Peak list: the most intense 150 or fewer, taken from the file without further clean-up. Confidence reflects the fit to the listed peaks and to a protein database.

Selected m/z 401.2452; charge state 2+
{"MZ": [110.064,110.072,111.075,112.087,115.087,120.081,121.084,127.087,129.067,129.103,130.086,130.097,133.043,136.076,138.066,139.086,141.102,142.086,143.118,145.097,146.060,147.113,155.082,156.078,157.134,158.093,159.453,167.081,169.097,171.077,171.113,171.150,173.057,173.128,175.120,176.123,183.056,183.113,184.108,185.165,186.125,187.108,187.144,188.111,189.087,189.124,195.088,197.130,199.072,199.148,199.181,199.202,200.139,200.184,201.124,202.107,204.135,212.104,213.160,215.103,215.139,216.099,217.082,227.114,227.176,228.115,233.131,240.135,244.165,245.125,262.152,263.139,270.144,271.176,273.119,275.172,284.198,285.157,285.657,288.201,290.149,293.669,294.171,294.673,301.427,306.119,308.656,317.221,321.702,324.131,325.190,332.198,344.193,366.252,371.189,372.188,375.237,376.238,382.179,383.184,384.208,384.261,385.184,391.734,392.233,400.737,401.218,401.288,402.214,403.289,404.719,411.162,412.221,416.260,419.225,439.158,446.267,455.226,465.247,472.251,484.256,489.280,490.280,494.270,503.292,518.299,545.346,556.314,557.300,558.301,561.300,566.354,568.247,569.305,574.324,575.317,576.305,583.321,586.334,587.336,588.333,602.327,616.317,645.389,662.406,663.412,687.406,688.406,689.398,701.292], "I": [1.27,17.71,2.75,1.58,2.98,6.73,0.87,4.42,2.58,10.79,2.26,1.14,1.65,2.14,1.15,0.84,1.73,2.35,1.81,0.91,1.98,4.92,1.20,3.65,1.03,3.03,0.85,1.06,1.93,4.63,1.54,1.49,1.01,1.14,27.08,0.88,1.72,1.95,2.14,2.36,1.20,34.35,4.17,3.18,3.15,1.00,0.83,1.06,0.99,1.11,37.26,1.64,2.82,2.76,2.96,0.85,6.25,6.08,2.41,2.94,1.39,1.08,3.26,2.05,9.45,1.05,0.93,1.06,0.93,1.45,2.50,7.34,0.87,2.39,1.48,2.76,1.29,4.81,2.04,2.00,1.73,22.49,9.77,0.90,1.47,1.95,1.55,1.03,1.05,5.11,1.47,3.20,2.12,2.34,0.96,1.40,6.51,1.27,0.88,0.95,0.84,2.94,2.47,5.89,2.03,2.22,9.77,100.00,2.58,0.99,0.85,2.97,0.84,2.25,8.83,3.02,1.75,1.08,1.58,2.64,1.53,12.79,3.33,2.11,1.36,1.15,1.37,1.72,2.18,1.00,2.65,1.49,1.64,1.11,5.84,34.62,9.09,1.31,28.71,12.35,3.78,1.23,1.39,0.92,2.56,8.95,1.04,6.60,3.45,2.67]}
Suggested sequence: LIGVSGAGK (99%)
Chemical formula: C35H64N10O11
Theoretical neutral mass: 800.4756 Da
Precursor error: +0.3 ppm
Bond coverage: 8 of 8
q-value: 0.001
Source protein: Cytoplasmic dynein 1 heavy chain 1 (dync1h1, Q2LEK1)
Taxon: Danio rerio
Cleavage: one end was not made by the enzyme
Order not fixed by the main ion series: none
Labelled peaks: a2 (199.181); y7 (575.317); y2-NH3 (187.108); y1-H2O (129.103); b2 (227.176); y5 (419.225); y8 (688.406); y2 (204.135); y1 (147.113); y4 (332.198); y2-NH3 isotope (188.111); a2 isotope (200.184); y3 (275.172); y1-NH3 (130.086); y7-H2O (557.300); int(SGAG) (273.119); b3 (284.198); y2-H2O (186.125); y6 (518.299); int(SGA) (216.099); y7-H2O isotope (558.301)

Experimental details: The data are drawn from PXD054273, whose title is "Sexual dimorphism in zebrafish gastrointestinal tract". Species: Danio rerio. The sample: material: gastrointestinal tract. Cleavage enzyme: trypsin. These are HCD spectra acquired on Q Exactive HF.